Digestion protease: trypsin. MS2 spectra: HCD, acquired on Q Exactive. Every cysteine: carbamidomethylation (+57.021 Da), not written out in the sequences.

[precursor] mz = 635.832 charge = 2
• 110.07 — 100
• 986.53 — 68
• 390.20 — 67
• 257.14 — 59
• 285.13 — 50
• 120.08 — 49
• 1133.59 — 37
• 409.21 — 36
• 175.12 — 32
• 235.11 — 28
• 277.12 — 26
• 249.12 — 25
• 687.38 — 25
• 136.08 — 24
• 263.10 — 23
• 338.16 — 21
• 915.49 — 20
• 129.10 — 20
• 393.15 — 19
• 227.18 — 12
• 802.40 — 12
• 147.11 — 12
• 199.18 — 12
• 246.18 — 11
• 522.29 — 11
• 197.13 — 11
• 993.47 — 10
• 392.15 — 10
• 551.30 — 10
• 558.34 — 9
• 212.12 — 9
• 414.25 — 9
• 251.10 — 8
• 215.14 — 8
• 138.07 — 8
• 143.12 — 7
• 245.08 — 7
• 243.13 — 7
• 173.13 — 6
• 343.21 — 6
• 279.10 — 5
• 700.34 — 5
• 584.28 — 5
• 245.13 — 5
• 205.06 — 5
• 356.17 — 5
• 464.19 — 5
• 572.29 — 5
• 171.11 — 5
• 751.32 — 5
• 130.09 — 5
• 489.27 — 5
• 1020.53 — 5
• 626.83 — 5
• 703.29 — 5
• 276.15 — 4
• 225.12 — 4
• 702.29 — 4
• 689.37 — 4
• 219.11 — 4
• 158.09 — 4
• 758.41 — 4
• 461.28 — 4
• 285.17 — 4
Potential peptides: {"HFALDEAQLAR": "99%"}
Modified residues: none
Theoretical neutral mass: 1269.6466 Da
Explained intensity: 50%
Bonds covered: 7 of 10
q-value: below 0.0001
Precursor neutral mass: 1269.649 Da
Fragment annotation: [(110.07, "imm. H"), (120.08, "imm. F"), (158.09, "y1-17"), (175.12, "y1"), (219.11, "int FA"), (245.08, "int DE"), (257.14, "a2"), (285.13, "b2"), (338.16, "b3-18"), (356.17, "b3"), (558.34, "y5"), (584.28, "b5"), (626.83, "precursor-18^2"), (687.38, "y6"), (802.40, "y7"), (915.49, "y8"), (986.53, "y9"), (1133.59, "y10")]